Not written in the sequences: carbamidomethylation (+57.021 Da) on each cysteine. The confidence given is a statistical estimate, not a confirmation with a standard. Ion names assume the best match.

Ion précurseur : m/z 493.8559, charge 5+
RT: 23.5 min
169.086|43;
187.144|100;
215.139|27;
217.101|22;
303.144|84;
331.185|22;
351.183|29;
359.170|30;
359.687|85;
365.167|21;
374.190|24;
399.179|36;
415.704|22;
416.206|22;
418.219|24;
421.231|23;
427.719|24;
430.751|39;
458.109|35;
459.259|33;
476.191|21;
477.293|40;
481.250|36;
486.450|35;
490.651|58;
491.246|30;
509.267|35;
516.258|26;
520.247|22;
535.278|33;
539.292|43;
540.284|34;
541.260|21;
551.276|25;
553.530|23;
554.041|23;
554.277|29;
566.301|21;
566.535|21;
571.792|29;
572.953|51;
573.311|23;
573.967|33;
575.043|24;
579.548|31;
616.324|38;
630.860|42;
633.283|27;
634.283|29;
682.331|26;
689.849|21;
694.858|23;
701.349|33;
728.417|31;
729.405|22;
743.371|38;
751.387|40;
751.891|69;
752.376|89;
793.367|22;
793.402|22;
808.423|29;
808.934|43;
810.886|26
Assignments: -
Suggested sequence: no reliable match

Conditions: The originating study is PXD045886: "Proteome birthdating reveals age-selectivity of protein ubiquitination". The sample was sourced from Homo sapiens. Experimental condition: treatment: vehicle (DMSO). Digestion protease: trypsin. Fragmentation was carried out by HCD, with Orbitrap Fusion Lumos as the instrument.